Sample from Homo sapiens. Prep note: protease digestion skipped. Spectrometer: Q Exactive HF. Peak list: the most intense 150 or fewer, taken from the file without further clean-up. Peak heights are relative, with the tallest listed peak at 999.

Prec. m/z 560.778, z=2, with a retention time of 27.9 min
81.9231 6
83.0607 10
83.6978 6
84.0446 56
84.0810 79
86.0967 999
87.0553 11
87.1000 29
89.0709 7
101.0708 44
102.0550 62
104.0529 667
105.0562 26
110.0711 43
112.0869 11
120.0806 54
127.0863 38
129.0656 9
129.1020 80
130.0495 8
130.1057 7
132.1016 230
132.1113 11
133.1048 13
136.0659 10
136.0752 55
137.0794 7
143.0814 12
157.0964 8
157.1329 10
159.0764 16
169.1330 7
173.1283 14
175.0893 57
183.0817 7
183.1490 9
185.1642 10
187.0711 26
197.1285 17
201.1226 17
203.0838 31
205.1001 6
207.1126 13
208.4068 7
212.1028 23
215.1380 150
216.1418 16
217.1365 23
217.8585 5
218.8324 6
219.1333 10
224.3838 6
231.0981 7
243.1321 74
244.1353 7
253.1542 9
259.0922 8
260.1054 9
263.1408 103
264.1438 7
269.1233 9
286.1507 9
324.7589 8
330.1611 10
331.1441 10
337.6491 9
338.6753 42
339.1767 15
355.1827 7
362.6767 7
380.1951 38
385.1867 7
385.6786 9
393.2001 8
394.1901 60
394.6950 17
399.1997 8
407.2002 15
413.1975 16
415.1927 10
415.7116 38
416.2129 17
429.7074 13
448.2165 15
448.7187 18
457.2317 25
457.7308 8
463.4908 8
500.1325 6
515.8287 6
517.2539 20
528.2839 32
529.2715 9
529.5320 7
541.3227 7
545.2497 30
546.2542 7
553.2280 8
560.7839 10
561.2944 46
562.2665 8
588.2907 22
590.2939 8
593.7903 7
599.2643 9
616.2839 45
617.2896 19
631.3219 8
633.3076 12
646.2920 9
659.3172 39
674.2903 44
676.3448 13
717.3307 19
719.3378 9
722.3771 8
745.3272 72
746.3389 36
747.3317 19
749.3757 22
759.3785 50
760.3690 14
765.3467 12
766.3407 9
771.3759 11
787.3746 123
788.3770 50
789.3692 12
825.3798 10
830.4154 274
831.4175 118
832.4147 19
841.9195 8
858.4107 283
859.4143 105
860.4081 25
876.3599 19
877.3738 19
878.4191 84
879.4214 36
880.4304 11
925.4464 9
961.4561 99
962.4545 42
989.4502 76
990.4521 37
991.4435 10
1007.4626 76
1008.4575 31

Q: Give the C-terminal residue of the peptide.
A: Residue: leucine or isoleucine (L/I).

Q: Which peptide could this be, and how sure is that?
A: IEERMQAML
Confidence in the match: 99%
Could also be: nothing close

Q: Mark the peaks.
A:
  132.1016 y1
  263.1408 y2
  749.3757 y6
  878.4191 y7
  1007.4626 y8
  243.1321 b2
  659.3172 b5
  330.1611 b5++
  787.3746 b6
  394.1901 b6++
  858.4107 b7
  429.7074 b7++
  989.4502 b8
  385.1867 b6-H2O++
  385.6786 b6-NH3++
  215.1380 a2
  631.3219 a5
  759.3785 a6
  830.4154 a7
  961.4561 a8
  175.0893 AM-CO internal
  203.0838 AM internal
  231.0981 EE-CO internal
  259.0922 EE internal
  260.1054 MQ internal
  286.1507 ER internal
  331.1441 MQA internal
  415.1927 EER internal
  545.2497 ERMQ internal
  84.0446 imm E-H2O
  86.0967 imm L/I
  101.0708 imm Q
  102.0550 imm E
  104.0529 imm M
  112.0869 imm R-NH3
  87.1000 imm L/I iso1
  105.0562 imm M iso1
  133.1048 y1 iso1
  216.1418 a2 iso1
  244.1353 b2 iso1
  264.1438 y2 iso1
  394.6950 b6++ iso1
  546.2542 ERMQ internal iso1
  788.3770 b6 iso1
  831.4175 a7 iso1
  832.4147 a7 iso2
  859.4143 b7 iso1
  879.4214 y7 iso1
  880.4304 y7 iso2
  962.4545 a8 iso1
  990.4521 b8 iso1
  1008.4575 y8 iso1

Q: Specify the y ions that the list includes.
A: y1, y2, y6, y7 and y8.

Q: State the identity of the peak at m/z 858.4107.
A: m/z 858.4107 = b7; the first 7 residues (IEERMQA), charge 1+.

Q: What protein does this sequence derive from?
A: E3 ubiquitin-protein ligase SHPRH (SHPRH, Q149N8), residues 1638 to 1646.

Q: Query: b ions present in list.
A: b2, b5, b6, b7 and b8.